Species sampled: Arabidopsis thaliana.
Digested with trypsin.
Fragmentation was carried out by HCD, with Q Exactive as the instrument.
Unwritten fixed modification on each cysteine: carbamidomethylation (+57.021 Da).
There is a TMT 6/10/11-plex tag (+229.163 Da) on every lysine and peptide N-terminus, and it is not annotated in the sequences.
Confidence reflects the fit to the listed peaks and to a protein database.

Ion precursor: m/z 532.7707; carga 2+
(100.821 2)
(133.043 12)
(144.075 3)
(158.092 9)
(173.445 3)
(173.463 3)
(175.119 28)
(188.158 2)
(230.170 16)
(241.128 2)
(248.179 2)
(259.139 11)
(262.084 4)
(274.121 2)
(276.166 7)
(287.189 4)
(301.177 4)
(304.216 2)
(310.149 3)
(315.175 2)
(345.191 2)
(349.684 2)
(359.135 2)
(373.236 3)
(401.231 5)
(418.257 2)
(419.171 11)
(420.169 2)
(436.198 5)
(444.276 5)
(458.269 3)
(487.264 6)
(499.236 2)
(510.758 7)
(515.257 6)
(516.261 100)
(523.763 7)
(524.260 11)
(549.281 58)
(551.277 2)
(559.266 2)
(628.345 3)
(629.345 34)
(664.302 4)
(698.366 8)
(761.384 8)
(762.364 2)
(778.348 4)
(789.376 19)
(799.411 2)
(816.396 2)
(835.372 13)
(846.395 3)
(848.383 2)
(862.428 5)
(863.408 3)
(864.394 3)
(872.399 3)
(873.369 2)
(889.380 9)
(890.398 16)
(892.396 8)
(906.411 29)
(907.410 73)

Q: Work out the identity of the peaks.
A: 175.12 -> y(1)+ +R | 276.17 -> y(2)+ +T | 436.20 -> y(3)+ +C | 549.28 -> y(4)+ +I | 664.30 -> y(5)+ +D | 778.35 -> y(6)+ +N | 287.19 -> b(1)+ +G | 401.23 -> b(2)+ +N | 516.26 -> b(3)+ +D | 629.35 -> b(4)+ +I | 789.38 -> b(5)+ +C | 158.09 -> y(1)-NH3+ | 259.14 -> y(2)-NH3+ | 419.17 -> y(3)-NH3+ | 499.24 -> b(3)-NH3+ | 373.24 -> a(2)+ | 761.38 -> a(5)+ | 523.76 -> parent-H2O++ | 524.26 -> parent-NH3++ | 262.08 -> internal CT | 274.12 -> internal IC | 133.04 -> immonium C(cam) | 230.17 -> intact tag

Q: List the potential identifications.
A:
1) GNDICTR - confident